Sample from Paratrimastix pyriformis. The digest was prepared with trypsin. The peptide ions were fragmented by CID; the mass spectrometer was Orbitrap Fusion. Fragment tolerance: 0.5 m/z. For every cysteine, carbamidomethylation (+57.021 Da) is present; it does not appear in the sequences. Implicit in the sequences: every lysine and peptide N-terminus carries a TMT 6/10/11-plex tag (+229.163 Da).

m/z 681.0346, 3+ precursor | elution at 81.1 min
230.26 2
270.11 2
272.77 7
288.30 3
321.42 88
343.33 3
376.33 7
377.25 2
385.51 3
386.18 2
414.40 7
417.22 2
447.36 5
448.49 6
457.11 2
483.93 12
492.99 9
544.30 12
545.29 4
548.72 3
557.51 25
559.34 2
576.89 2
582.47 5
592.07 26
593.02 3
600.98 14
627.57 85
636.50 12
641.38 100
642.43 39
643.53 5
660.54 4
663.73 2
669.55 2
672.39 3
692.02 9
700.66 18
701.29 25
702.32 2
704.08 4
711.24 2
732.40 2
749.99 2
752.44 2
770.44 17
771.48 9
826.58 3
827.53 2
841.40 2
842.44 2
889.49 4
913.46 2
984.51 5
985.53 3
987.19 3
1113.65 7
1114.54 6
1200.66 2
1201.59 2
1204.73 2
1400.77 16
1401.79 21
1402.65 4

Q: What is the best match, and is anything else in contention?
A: IAPAEDSAESAEPPAK, very strong

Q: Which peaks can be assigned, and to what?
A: 272.77 y3^2+; 321.42 y4^2+; 343.33 b1; 376.33 y1; 377.25 y1 13C; 414.40 b2; 447.36 y2; 483.93 b8-18^2+; 492.99 b8^2+; 544.30 y3; 545.29 y3 13C; 557.51 b9^2+; 582.47 b4; 592.07 b10-18^2+; 600.98 b10^2+; 627.57 b11-18^2+; 636.50 b11^2+; 641.38 y4; 642.43 y4 13C; 692.02 b12-18^2+; 701.29 b12^2+; 752.44 y5-18; 770.44 y5; 771.48 y5 13C; 826.58 b6; 827.53 b6 13C; 913.46 b7; 984.51 b8; 985.53 b8 13C; 1113.65 b9; 1114.54 b9 13C; 1200.66 b10; 1201.59 b10 13C; 1400.77 b12